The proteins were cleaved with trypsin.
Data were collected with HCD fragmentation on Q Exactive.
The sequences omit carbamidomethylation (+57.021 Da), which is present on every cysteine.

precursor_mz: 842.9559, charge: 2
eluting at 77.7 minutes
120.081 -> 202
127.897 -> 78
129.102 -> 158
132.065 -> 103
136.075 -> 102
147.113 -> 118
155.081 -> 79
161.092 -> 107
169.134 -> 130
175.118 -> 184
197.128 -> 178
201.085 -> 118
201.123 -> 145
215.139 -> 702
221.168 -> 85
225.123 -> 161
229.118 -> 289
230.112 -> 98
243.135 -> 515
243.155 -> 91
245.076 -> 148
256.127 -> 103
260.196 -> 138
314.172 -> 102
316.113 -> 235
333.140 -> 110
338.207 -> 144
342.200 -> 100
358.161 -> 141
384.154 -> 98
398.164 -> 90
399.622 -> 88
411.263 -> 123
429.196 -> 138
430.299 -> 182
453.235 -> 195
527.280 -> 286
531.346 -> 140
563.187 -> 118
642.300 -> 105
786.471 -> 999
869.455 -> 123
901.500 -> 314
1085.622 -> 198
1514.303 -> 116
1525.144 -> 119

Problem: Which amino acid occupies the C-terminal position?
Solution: That is lysine (K).

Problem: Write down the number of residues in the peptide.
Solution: Number of residues: 16.

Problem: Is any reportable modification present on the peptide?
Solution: Negative.

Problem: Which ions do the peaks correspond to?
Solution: [(147.113, "y1"), (260.196, "y2"), (430.299, "y4"), (531.346, "y5"), (786.471, "y8"), (901.500, "y9"), (1085.622, "y11"), (243.135, "b2"), (129.102, "y1-H2O"), (225.123, "b2-H2O"), (338.207, "b3-H2O"), (453.235, "b4-H2O"), (215.139, "a2"), (201.085, "EA internal"), (201.123, "LD-CO internal"), (229.118, "LD internal"), (230.112, "ATG internal"), (245.076, "DE internal"), (256.127, "PSA internal"), (314.172, "EAL internal"), (316.113, "DEA internal"), (342.200, "LLD internal"), (358.161, "LDE internal"), (429.196, "LDEA internal"), (527.280, "PSATGL internal")]

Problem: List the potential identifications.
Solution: ELLDEALDPSATGLIK
Probability: 0.99

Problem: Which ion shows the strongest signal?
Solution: That's y8 at m/z 786.471, in other words the last 8 residues (PSATGLIK), charge 1+.